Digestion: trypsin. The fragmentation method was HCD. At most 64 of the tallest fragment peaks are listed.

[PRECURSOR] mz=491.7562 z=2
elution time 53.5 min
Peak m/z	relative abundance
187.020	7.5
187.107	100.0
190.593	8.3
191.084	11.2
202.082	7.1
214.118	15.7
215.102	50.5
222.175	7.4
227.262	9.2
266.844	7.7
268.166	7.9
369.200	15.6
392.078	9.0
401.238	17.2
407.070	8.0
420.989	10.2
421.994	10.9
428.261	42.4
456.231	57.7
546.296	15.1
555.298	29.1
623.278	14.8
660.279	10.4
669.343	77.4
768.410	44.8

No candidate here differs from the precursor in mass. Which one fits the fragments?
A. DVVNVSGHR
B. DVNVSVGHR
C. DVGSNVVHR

Answer: A
The number of matched b and y ions is 6 for A, 4 for B and 2 for C.

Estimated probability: 0.99
Peak identities: 187.11 = a2+, 214.12 = VN internal, 215.10 = b2+, 369.20 = y3+, 456.23 = y4+, 555.30 = y5+, 669.34 = y6+, 768.41 = y7+